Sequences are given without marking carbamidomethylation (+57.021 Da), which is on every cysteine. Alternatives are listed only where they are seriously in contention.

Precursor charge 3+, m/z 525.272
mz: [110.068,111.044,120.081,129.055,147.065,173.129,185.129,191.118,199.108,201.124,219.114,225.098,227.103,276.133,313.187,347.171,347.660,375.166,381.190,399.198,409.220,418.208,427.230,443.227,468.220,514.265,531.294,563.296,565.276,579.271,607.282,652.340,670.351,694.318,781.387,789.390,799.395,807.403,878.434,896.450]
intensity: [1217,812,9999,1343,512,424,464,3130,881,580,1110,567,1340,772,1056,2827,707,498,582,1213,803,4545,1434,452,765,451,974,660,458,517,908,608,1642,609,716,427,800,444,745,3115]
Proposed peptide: AFQAIFPEGSVHSLA (99%)
Chemical formula: C73H108N18O21 | Matched intensity: 79% | Bonds covered: 8 of 14 | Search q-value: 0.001 | Species: Sordaria macrospora
Peak labels: 120.081 -> immonium F; 173.129 -> int(SL-CO); 185.129 -> y2-H2O; 191.118 -> a2; 199.108 -> int(PE-CO); 201.124 -> int(SL); 219.114 -> b2; 225.098 -> int(HS); 227.103 -> int(PE); 276.133 -> int(FQ); 313.187 -> int(QAI); 347.171 -> b3; 381.190 -> int(GSVH); 409.220 -> y4-H2O; 418.208 -> b4; 427.230 -> y4; 514.265 -> b5-NH3; 531.294 -> b5; 607.282 -> int(PEGSVH); 652.340 -> y7-H2O; 670.351 -> y7; 781.387 -> y8-H2O; 799.395 -> y8; 878.434 -> y9-H2O; 896.450 -> y9

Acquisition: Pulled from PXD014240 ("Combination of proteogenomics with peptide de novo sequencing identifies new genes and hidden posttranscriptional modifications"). The sample under study is from Sordaria macrospora. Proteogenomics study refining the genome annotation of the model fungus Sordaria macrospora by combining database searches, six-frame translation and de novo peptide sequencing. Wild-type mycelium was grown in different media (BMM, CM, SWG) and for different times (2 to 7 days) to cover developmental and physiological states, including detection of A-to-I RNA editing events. Protease: trypsin.